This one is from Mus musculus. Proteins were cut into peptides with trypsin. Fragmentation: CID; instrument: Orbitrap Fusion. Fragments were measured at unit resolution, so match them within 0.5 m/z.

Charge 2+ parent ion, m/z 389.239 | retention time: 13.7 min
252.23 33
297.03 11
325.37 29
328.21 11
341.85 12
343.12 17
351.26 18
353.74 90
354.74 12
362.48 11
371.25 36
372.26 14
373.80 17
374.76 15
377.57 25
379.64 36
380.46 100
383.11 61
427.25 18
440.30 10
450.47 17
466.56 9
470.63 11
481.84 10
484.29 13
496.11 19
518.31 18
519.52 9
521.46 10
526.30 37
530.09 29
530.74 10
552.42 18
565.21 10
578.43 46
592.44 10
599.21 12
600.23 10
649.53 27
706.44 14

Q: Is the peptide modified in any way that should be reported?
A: Yes. The peptide carries the following: a heavy SILAC label on K9.

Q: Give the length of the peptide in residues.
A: Residues: 9.

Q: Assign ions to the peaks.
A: y2 +PK[Label:13C(6)15N(2)] (252.23) | y3 +V (351.26) | y4 +V (450.47) | y5 +A (521.46) | y6 +G (578.43) | y7 +A (649.53) | y7 2+ (325.37) | y8 +G (706.44) | y8 2+ (353.74) | b5 (328.21) | b6 +V (427.25) | b7 +V (526.30) | precursor-H2O 2+ (380.46)

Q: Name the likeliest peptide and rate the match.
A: AGAGAVVPK[Label:13C(6)15N(2)] (confidence 99%)

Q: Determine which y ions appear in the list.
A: y2, y3, y4, y5, y6, y7 and y8.

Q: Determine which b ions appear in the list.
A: b5, b6 and b7.

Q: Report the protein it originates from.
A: NADH dehydrogenase [ubiquinone] iron-sulfur protein 7, mitochondrial (Ndufs7, Q9DC70), residues 54 to 62.

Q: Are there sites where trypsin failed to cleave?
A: None were missed.